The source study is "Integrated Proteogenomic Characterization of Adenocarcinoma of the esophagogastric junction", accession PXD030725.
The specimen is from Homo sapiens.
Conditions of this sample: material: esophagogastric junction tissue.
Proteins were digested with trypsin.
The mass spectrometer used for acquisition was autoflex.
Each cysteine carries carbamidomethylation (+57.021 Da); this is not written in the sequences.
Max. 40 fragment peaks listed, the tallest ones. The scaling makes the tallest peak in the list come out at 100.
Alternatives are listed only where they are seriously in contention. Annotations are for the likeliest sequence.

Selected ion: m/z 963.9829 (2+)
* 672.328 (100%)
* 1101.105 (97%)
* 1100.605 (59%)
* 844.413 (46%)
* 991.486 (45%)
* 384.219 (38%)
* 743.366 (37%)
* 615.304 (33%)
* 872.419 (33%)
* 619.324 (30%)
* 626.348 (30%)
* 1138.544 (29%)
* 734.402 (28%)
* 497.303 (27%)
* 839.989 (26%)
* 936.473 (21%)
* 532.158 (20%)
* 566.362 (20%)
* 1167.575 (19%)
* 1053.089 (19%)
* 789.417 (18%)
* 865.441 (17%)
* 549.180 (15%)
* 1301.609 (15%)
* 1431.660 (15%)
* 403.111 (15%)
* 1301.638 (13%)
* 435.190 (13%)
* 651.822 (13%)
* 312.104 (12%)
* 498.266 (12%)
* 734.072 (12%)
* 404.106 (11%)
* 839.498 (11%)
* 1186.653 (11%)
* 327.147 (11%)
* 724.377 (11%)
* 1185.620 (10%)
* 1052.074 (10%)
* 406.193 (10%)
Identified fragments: 615.304 y5, 672.328 y6 +G, 743.366 y7 +A, 844.413 y8 +T, 991.486 y9 +F, 1138.544 y10 +F, 1301.609 y11 +Y, 384.219 b4, 497.303 b5 +L, 626.348 b6 +E, 789.417 b7 +Y, 936.473 b8 +F, 1167.575 b10-NH3, 406.193 internal-LEY
Proposed peptide: AALQLEYFFTAGPDEVR 0.99
Mods: none
Molecular formula: C89H131N21O27
Theoretical neutral mass: 1925.9523 Da
Mass error: -0.6 ppm
Backbone bonds with an ion: 9 of 16
Protein match: Obg-like ATPase 1 (OLA1, Q9NTK5)
Taxon: Homo sapiens
Neutral mass: 1925.951 Da
Stretches of unproven order: A1-Q4, P13-R17